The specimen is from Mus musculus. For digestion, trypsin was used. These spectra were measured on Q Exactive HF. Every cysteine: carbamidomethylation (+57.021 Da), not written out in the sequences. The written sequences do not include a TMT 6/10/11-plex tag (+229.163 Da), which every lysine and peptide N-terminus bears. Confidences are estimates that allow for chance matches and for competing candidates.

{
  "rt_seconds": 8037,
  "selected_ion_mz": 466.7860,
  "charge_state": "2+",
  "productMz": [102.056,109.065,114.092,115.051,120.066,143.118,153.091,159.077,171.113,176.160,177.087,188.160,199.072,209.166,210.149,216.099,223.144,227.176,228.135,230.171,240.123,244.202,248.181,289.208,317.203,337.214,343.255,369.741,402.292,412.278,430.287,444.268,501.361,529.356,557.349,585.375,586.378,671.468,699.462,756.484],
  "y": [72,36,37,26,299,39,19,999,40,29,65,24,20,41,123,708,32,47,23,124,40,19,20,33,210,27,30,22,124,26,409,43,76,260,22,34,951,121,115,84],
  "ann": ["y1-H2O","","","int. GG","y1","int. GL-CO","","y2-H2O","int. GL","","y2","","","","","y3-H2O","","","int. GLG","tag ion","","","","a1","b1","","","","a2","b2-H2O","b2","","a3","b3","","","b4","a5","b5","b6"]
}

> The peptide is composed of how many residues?
Number of residues: 8.

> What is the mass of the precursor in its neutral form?
The m/z less the proton mass (1.00728), all multiplied by 2, is 931.557 Da.

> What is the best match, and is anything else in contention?
SLVGLGGT
Confidence: 0.99